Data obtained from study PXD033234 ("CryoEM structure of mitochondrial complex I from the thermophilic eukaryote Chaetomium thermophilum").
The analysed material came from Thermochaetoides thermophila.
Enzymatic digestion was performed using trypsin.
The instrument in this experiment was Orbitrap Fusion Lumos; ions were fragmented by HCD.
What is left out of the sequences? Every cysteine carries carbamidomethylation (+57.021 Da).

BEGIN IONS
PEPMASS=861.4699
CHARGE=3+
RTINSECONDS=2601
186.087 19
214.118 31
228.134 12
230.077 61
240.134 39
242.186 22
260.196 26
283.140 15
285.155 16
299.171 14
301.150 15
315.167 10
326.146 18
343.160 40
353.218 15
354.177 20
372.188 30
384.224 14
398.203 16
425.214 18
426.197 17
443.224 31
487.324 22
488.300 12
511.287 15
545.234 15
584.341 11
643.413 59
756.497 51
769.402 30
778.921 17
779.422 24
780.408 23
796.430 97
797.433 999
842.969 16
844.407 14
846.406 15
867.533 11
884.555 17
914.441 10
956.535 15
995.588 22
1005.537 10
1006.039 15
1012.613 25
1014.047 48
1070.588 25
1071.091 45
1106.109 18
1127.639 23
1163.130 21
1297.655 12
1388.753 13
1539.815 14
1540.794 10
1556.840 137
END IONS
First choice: ASVNALN(deam)NLKPANFDQQLGVNIIK
ID confidence: 85%
Lower-ranked matches: ASVNALNN(deam)LKPANFDQQLGVNIIK [10%]
Too few site-determining ions to place the modification firmly.
Formula: C114H188N32O36
Precursor error: +0.6 ppm
Matched intensity: 41%
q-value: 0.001
Order taken from the database: A1-V3, N8-L9, P11-A12, N13-F14, G19-V20, N21-I22, I23-K24
Identified fragments (first sequence):
m/z 1556.840: y14
m/z 643.413: y6
m/z 756.497: y7
m/z 1014.047: y18²⁺
m/z 1071.091: y19²⁺ 13C
m/z 343.160: int(LN(deam)N)
m/z 240.134: b3-H2O
m/z 443.224: b5
m/z 372.188: b4
m/z 260.196: y2
m/z 1070.588: y19²⁺
m/z 1012.613: y9
m/z 779.422: y14²⁺ 13C
m/z 1127.639: y10
m/z 995.588: y9-NH3
m/z 242.186: y2-H2O
m/z 487.324: y4
m/z 1163.130: y21²⁺
m/z 354.177: b4-H2O
m/z 425.214: b5-H2O
m/z 1106.109: y20²⁺
m/z 884.555: y8
m/z 778.921: y14²⁺
m/z 426.197: b5-NH3
m/z 842.969: y15²⁺
m/z 285.155: int(VNA)
m/z 545.234: int(PANFD)
m/z 1006.039: y18-NH3²⁺ 13C
m/z 301.150: int(SVN)
m/z 956.535: y17²⁺
m/z 283.140: int(PAN)
m/z 1539.815: y14-NH3
m/z 299.171: int(NAL)
m/z 384.224: int(LGVN)
m/z 1388.753: y12
m/z 867.533: y8-NH3
m/z 1005.537: y18-NH3²⁺